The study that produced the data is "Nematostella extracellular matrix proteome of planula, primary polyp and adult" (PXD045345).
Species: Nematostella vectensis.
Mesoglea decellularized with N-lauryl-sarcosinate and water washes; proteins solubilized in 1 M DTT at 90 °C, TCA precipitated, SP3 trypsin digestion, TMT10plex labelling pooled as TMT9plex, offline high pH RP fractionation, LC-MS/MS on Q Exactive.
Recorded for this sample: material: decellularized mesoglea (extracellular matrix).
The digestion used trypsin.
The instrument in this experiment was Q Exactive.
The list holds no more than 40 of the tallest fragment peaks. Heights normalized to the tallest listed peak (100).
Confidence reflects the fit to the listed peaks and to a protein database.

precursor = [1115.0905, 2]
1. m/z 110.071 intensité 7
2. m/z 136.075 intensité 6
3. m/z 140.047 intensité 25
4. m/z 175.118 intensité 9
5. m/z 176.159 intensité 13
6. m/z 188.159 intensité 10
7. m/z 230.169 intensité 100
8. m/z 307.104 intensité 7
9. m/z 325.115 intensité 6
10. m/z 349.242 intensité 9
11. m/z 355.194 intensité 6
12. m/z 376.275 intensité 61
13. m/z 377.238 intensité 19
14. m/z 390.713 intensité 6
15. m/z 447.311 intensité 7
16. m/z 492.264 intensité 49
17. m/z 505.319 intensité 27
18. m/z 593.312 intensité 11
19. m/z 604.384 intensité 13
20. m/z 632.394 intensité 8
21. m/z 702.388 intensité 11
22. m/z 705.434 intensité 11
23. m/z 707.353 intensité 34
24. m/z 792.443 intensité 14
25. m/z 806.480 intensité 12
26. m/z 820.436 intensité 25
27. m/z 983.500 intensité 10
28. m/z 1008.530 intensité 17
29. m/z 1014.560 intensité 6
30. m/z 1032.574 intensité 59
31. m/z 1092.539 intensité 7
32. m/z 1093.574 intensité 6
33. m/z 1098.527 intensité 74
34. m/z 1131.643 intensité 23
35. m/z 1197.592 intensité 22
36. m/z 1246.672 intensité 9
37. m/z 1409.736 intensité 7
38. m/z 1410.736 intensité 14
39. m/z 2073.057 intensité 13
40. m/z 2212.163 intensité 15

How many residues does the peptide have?
15 residues long.

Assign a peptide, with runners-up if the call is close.
(+229.16)-FDTNLYDVPETTVEK(+229.16) 99%

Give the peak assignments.
imm. Y (136.075) | cleaved tag (230.169) | a1 (349.242) | y1 (376.275) | b1 (377.238) | b2 (492.264) | y2 (505.319) | b3 (593.312) | y3 (604.384) | y4 (705.434) | b4 (707.353) | a5 (792.443) | y5 (806.480) | b5 (820.436) | b6 (983.500) | y7-H2O (1014.560) | y7 (1032.574) | b7 (1098.527) | y8 (1131.643) | b8 (1197.592) | y9 (1246.672) | y10 (1409.736)

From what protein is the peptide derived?
Phosphorylase b kinase regulatory subunit (NEMVEDRAFT_v1g191111, A7SLK1), residues 791 to 805.

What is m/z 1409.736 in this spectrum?
Ion y10 is the peak at m/z 1409.736: the last 10 residues (YDVPETTVEK), charge 1+.

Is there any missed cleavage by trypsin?
None.